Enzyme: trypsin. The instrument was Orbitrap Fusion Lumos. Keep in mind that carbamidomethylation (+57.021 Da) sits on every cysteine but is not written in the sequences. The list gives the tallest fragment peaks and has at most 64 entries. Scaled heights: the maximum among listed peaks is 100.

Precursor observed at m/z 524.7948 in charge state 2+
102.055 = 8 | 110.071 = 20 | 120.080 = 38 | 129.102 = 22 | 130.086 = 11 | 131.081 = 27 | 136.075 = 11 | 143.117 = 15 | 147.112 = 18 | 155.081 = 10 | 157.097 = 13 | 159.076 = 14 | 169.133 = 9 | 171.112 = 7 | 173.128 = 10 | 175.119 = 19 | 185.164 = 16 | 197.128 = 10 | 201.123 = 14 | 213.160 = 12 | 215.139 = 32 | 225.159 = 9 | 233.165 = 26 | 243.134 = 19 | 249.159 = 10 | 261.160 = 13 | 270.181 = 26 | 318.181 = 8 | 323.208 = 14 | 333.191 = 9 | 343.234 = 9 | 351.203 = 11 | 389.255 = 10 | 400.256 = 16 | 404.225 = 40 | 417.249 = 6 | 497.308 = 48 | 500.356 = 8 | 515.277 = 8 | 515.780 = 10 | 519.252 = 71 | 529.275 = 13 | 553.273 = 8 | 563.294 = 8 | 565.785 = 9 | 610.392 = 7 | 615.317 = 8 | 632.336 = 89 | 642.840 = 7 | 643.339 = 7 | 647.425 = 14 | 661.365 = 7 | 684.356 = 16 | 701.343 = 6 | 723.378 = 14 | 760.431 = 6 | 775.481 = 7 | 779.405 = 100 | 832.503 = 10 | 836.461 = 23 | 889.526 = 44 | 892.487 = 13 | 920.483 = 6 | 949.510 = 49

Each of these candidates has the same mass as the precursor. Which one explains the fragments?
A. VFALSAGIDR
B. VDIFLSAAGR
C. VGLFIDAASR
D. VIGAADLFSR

Option C, VGLFIDAASR. Looking at matched b and y ions, we get 3 for A, 2 for B, 11 for C and 5 for D.

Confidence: 99%
What each peak is: imm. F 120.08, a(2) 129.10, AS-CO internal 131.08, GL-CO internal 143.12, b(2) 157.10, AS internal 159.08, GL internal 171.11, y(1) 175.12, LF-CO internal 233.17, LF internal 261.16, b(3) 270.18, GLF internal 318.18, y(3) 333.19, a(4) 389.26, y(4) 404.23, b(4) 417.25, y(5) 519.25, y(6) 632.34, y(7) 779.41, y(8) 892.49, y(9) 949.51